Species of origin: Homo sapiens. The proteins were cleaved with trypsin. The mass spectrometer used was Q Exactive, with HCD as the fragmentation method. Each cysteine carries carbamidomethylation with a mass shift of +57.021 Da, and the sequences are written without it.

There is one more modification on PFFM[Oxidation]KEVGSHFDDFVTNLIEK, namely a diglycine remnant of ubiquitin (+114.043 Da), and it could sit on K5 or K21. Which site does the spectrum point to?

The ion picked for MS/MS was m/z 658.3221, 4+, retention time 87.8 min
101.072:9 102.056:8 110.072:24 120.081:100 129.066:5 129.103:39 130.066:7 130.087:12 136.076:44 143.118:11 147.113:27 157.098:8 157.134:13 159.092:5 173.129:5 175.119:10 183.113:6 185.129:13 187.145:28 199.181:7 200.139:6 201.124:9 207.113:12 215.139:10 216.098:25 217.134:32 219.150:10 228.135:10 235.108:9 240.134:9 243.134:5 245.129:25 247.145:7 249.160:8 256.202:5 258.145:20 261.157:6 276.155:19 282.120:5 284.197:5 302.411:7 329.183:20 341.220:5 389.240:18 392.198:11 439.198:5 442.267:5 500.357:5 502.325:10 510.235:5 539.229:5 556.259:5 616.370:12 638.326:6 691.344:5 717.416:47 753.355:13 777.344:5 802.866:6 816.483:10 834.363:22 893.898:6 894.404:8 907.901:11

The position is K5, as in PFFM[Oxidation]K[GG]EVGSHFDDFVTNLIEK. Putting the modification on K5 matches y1 at 147.113, y6 at 717.416 and b13++ at 834.363; putting it on K21 does not.

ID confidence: high, 98%
Interpreted peaks: 120.081 -> imm(F) | 717.416 -> y6 | 129.103 -> y1-H2O | 217.134 -> a2 | 147.113 -> y1 | 245.129 -> b2 | 216.098 -> int TN | 110.072 -> imm(H) | 834.363 -> b13++ | 258.145 -> y2-H2O | 329.183 -> int TNL | 276.155 -> y2 | 389.240 -> y3 | 616.370 -> y5 | 130.087 -> y1-NH3 | 392.198 -> b3 | 907.901 -> b14++ | 228.135 -> int NL | 816.483 -> y7 | 219.150 -> int FV-CO | 502.325 -> y4 | 215.139 -> int IE-CO | 201.124 -> int VT | 157.098 -> int VG | 102.056 -> imm(E) | 247.145 -> int FV | 200.139 -> int NL-CO | 183.113 -> int VT-H2O | 341.220 -> int NLI | 282.120 -> int GSH | 243.134 -> int IE | 173.129 -> int VT-CO | 442.267 -> int TNLI | 539.229 -> b4